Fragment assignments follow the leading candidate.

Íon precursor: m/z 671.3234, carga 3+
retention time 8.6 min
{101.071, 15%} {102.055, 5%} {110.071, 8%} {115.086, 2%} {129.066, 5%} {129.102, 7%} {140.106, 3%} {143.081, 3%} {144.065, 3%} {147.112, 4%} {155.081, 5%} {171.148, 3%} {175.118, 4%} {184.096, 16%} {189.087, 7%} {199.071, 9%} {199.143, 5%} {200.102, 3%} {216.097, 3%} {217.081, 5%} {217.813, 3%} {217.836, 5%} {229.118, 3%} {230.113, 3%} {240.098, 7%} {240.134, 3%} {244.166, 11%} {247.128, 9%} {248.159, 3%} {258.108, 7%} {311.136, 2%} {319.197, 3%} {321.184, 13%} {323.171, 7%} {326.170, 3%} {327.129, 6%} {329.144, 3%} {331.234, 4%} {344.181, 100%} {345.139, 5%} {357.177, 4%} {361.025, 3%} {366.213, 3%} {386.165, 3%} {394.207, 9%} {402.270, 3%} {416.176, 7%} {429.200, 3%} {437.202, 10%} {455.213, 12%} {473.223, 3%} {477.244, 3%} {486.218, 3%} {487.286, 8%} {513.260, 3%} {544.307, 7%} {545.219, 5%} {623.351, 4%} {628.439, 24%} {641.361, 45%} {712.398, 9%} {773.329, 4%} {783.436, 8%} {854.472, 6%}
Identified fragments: 147.112 = y(1); 248.159 = y(2); 319.197 = y(3); 487.286 = y(5); 544.307 = y(6); 641.361 = y(7); 321.184 = y(7)^2+; 712.398 = y(8); 783.436 = y(9); 854.472 = y(10); 217.081 = b(2); 345.139 = b(3); 416.176 = b(4); 545.219 = b(5); 773.329 = b(6); 129.102 = y(1)-H2O; 623.351 = y(7)-H2O; 199.071 = b(2)-H2O; 327.129 = b(3)-H2O; 189.087 = a(2); 240.134 = AAP internal; 311.136 = QAE-H2O internal; 323.171 = APGP internal; 329.144 = QAE internal; 386.165 = QEQ internal; 394.207 = PGPAA internal; 429.200 = AEK(+100.02) internal; 486.218 = EK(+100.02)Q internal; 101.071 = Q immonium; 102.055 = E immonium
Peptide candidates: {"DTQAEK(+100.02)QEQAAAPGPAATK": 0.99}
Formula: C83H134N24O34
Calculated mass: 2010.9494 Da
Organism: Mus musculus
Neutral mass: 2010.948 Da

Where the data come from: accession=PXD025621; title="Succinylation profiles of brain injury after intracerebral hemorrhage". The sample material stems from Mus musculus. The study asks how lysine succinylation of brain proteins changes after intracerebral hemorrhage in mice. Hemorrhage was induced by collagenase injection into the left striatum, with saline-injected sham controls. Brain tissue was taken 3 days later for label-free quantitative succinylproteomics, with three biological replicates per group. Sample details: strain: C57BL/6; material: brain tissue; treatment: sham (saline injection); time: 3 days after surgery; extract: succinyllysine-enriched peptides. Proteins were subjected to digestion with trypsin. The instrument in this experiment was Q Exactive HF; ions were fragmented by HCD.